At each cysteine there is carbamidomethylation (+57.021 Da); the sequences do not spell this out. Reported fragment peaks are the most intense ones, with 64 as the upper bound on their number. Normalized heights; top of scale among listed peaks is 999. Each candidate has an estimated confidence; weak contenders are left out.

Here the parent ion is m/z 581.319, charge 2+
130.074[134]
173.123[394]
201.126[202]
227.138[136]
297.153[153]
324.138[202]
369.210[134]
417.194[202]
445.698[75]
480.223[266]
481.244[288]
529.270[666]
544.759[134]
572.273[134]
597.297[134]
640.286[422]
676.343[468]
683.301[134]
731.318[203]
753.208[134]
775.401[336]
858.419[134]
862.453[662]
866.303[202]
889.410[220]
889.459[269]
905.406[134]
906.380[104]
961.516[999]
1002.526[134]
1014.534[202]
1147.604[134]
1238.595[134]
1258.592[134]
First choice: TVVSVFPGNNK
Match confidence: 99%
Molecular formula: C52H84N14O16
Explained intensity: 41%
Organism: Mus musculus
Marked peaks: 201.126 b2, 369.210 b4-H2O, 529.270 y5, 676.343 y6, 775.401 y7, 862.453 y8, 961.516 y9

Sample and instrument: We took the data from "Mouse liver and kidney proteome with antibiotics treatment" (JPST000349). The sample is from Mus musculus. The sample: material: kidney. Proteins were cut into peptides with trypsin. Acquisition instrument: TripleTOF 5600.